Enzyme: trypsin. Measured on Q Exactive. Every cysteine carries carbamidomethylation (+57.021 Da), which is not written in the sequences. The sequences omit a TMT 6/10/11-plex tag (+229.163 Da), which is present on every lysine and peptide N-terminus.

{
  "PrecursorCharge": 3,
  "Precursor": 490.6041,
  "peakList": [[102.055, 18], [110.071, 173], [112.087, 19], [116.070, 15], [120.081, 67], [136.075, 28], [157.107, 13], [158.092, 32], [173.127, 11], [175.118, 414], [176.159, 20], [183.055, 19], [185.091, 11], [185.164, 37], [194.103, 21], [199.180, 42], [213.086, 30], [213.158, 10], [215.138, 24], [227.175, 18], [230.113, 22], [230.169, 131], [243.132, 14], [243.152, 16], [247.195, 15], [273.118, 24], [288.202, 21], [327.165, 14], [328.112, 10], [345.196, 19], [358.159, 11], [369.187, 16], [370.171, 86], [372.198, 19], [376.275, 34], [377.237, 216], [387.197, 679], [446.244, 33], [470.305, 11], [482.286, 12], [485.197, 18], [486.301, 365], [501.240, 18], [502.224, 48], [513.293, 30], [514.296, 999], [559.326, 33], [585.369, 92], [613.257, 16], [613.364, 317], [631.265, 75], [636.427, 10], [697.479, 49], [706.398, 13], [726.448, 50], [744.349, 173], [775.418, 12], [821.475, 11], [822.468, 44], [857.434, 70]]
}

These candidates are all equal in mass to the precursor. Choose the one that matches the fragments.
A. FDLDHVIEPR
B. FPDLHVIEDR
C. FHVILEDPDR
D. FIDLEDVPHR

Answer: C, FHVILEDPDR.

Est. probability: 99%
Peak identities: 102.06: imm(E), 110.07: imm(H), 112.09: imm(R-17), 120.08: imm(F), 157.11: y1-18, 158.09: y1-17, 175.12: y1, 185.09: int DP-28, 185.16: int VI-28, 194.10: y3^2, 199.18: int IL-28, 213.09: int DP, 213.16: int VI, 215.14: int LE-28, 227.18: int IL, 230.17: intact tag, 243.13: int LE, 273.12: y2-17, 328.11: int DPD, 358.16: int LED, 369.19: y3-18, 370.17: y3-17, 377.24: b1, 387.20: y3, 485.20: y4-17, 486.30: a2, 502.22: y4, 514.30: b2, 585.37: a3, 613.26: y5-18, 613.36: b3, 631.27: y5, 726.45: b4, 744.35: y6, 857.43: y7